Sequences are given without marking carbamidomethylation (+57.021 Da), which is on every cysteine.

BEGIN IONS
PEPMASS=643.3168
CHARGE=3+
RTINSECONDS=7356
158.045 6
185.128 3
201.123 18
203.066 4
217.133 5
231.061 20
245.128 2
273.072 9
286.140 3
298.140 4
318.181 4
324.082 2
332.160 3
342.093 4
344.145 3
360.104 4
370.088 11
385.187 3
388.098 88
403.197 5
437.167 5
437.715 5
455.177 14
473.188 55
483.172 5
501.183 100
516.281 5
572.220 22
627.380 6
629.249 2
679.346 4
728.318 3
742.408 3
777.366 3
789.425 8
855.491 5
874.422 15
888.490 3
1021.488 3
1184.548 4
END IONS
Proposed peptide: DIPFSAIYFPCYAHVK
How sure: 55%
Alternative assignments: DIPFSAIYFPVYAHCK (35%)
The evidence is split between these peptides.
Peaks accounted for, assuming the first: {"201.12": "a2", "874.42": "y7", "437.72": "y7++", "1184.55": "y9", "777.37": "y6", "1021.49": "y8"}
Apparently also in the isolation window: GLFIIDPNGVIK/2 at m/z 643.38, with b3 318.18, y6 627.38, y7 742.41, y8 855.49

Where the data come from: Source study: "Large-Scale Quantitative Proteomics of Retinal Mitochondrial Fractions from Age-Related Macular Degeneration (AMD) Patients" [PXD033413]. Sample: Homo sapiens. The proteins had been digested by trypsin. The spectra were recorded on Orbitrap Fusion Lumos.